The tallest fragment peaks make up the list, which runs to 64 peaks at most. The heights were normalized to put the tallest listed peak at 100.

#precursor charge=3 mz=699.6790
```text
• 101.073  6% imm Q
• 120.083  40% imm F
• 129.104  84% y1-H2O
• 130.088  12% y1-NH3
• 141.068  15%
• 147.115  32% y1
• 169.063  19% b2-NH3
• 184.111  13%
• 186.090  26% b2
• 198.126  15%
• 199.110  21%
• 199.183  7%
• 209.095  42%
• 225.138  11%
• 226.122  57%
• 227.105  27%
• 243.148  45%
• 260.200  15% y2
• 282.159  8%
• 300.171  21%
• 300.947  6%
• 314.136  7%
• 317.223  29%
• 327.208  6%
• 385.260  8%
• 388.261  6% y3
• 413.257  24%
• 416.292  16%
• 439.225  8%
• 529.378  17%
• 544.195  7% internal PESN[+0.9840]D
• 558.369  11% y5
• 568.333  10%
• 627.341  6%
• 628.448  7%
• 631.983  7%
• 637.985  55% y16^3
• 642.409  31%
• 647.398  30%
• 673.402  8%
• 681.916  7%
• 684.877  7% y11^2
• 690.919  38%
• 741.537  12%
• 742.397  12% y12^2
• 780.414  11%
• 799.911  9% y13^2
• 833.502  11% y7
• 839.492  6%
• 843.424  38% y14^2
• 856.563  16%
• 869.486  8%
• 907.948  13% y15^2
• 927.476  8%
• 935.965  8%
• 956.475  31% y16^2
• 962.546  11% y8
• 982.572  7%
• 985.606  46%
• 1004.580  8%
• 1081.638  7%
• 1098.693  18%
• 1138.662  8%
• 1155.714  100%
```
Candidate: ANPESN[+0.9840]DMFKEFQGIQIK
Match confidence: 0.98
Modifications: deamidation on N6; Calculated mass: 2095.9885 Da; Explained intensity: 35%; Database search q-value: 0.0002; Protein: UPF0342 protein RAK27_15575 (RAK27_15575, A0AAW9JTA1)

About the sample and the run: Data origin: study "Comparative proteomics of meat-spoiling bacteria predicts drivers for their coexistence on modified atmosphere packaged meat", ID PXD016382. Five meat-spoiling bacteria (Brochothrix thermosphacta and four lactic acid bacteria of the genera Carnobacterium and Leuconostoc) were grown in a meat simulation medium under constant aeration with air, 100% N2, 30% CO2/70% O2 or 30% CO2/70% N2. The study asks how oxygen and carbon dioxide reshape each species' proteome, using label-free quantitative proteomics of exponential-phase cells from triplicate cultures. The sample: material: bacterial cells; medium: meat simulation medium; time: exponential growth phase. Digestion enzyme: trypsin. Mass spectrometer: Q Exactive HF-X. Fragmentation method: HCD.